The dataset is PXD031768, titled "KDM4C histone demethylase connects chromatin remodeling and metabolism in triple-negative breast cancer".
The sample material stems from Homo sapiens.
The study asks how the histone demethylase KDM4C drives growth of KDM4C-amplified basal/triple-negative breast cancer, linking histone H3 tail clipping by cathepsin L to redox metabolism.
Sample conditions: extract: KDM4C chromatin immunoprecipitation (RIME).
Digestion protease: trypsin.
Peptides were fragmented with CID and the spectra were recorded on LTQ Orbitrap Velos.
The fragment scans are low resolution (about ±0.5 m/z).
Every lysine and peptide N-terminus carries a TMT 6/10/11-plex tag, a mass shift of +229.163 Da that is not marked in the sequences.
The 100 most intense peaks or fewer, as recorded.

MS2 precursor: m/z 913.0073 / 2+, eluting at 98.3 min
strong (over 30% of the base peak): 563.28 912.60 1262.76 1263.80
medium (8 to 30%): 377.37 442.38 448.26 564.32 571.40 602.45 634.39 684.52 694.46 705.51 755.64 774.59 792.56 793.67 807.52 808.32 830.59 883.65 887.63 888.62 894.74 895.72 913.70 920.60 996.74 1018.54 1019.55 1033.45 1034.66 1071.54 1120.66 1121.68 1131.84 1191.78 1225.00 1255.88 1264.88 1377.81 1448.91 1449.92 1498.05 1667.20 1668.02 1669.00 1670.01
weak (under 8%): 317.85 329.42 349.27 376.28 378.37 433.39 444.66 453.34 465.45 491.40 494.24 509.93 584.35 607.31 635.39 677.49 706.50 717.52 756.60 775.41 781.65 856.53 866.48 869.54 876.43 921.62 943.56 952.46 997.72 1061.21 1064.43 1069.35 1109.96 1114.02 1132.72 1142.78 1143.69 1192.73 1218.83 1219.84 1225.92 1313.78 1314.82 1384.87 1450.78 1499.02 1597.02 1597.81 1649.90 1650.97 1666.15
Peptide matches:
  FADAASLLLSLMTSR, 99%
Modified residues: only the fixed ones
Molecular formula: C78[13C]4H138N19[15N]O24S
Monoisotopic mass: 1824.0018 Da
Share of listed intensity explained: 54%
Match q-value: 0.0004
Protein: Nuclear pore complex protein Nup85 (NUP85, Q9BW27)
Protein positions: 553-567
Species: Homo sapiens
Neutral mass: 1824.000 Da
Stretches of unproven order: M12-R15
Fragment annotation: 563.28 b3 | 1262.76 y12 | 1263.80 y12+i | 792.56 b6 | 564.32 b3+i | 634.39 b4 | 1120.66 y10 | 377.37 b1 | 774.59 b6-18 | 705.51 b5 | 1018.54 b8 | 1449.92 y14+i | 1448.91 y14 | 1377.81 y13 | 448.26 b2 | 694.46 y6 | 807.52 y7 | 887.63 b7-18 | 1033.45 y9 | 1191.78 y11 | 920.60 y8 | 793.67 b6+i | 1019.55 b8+i | 1131.84 b9 | 1121.68 y10+i | 888.62 b7-18+i | 775.41 b6-18+i | 349.27 a1 | 706.50 b5+i | 378.37 b1+i | 1192.73 y11+i | 1313.78 b11-18 | 1218.83 b10 | 635.39 b4+i | 1132.72 b9+i | 1314.82 b11-18+i | 607.31 y5 | 494.24 y4 | 921.62 y8+i